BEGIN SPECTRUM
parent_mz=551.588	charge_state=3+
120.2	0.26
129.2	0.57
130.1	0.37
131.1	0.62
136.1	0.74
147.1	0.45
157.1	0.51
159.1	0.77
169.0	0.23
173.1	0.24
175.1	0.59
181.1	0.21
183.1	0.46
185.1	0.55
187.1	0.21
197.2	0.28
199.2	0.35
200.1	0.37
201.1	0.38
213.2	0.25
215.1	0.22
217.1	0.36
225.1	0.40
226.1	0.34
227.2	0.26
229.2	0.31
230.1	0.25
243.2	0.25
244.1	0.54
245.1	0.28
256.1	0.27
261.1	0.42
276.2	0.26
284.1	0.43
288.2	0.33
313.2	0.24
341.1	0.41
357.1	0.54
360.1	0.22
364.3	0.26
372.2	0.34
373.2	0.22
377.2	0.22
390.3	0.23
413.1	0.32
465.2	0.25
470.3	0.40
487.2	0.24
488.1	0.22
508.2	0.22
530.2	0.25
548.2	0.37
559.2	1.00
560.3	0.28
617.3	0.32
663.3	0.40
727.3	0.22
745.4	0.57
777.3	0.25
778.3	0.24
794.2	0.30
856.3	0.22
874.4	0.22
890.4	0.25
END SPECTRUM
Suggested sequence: IDQLM[Oxidation]IEMDGTENK (probable)
Mods: oxidation on M5
Cleavages seen: 10 of 13
Taxon: Rattus norvegicus
Stretches of unproven order: I1-D2, I6-E7, G10-T11
Fragment matches: 357.1 [b(3)], 147.1 [y(1)], 261.1 [y(2)], 663.3 [y(6)], 470.3 [b(4)], 201.1 [a(2)], 548.2 [y(5)], 617.3 [b(5)], 229.2 [b(2)], 794.2 [y(7)], 777.3 [y(7)-NH3], 243.2 [y(2)-H2O], 530.2 [y(5)-H2O], 390.3 [y(3)]

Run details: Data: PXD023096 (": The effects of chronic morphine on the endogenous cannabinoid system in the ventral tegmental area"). organism=Rattus norvegicus. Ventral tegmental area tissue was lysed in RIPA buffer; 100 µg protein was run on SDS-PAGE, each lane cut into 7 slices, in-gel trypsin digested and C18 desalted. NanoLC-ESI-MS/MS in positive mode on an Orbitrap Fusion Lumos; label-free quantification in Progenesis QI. Acquisition was done on Orbitrap Fusion Lumos. MS2 resolution: low (0.5 m/z tolerance).